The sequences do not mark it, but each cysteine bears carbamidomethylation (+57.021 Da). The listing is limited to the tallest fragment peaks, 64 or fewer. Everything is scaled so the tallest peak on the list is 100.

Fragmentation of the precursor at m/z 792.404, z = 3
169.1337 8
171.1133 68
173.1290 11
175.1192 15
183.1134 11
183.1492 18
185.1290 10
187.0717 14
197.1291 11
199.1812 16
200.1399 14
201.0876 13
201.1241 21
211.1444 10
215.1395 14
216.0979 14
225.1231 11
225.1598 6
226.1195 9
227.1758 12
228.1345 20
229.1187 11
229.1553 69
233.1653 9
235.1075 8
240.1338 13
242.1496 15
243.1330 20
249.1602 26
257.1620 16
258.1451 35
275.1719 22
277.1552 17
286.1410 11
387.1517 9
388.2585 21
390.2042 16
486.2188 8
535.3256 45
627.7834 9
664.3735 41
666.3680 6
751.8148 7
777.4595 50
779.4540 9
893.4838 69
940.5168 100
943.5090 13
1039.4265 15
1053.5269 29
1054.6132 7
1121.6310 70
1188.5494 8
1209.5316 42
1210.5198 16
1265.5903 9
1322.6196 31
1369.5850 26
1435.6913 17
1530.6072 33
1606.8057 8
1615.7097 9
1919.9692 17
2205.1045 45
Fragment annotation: b2 (171.1133); int AL (185.1290); int GE (187.0717); int LT-H2O (197.1291); int LL-CO (199.1812); int EA (201.0876); int DL-CO (201.1241); int LT (215.1395); int LE-H2O (225.1231); int LL (227.1758); int DL (229.1187); int LQ (242.1496); int LE (243.1330); int LY-CO (249.1602); y2-H2O (257.1620); y2-NH3 (258.1451); y2 (275.1719); int LY (277.1552); int VGE (286.1410); int GEEA (387.1517); y3 (388.2585); int LEF (390.2042); y4 (535.3256); y5 (664.3735); y6 (777.4595); y7 (940.5168); y18^2 (1053.5269); b12 (1209.5316); b13 (1322.6196); b14 (1435.6913); y13 (1606.8057); y16 (1919.9692); y19 (2205.1045)
Possible identities:
#1 AVVGEEALTSDDLLYLEFLQK plus a sodium ion in place of a proton (+21.982 Da), site not determined (prob. 90%)
Species: Mus musculus; Observed mass: 2374.190 Da

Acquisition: Sample: Mus musculus. Recorded for this sample: strain: NOD; material: pancreatic islets. The protein sample was treated with trypsin for digestion. Acquisition was done on timsTOF. Fragment peaks have been charge-reduced to 1+ wherever their charge could be determined.